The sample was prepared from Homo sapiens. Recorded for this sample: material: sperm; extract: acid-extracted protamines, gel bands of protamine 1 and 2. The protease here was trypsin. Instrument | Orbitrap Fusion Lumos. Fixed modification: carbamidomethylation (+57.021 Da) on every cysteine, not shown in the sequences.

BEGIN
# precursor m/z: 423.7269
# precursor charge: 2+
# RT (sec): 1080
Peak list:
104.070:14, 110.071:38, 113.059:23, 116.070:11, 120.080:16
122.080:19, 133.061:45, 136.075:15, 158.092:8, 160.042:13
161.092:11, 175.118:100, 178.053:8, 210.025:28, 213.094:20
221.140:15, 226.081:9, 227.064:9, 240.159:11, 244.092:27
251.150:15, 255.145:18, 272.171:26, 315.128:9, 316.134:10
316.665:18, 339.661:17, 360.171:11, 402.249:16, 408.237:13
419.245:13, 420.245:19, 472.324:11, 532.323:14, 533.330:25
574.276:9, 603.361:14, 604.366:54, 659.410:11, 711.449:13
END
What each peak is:
ion	m/z
imm F	120.080
y1-NH3	158.092
y1	175.118
b2-H2O	226.081
b2-NH3	227.064
b2	244.092
y2-NH3	255.145
y2	272.171
b3	315.128
y4	532.323
y5	603.361
Leading candidate: DQALFPR 0.98
PTMs: none; Formula: C38H59N11O11; Protein match: Testis-specific expressed protein 55 (TEX55, Q96M34); Taxon: Homo sapiens; Order taken from the database: D1-Q2, L4-F5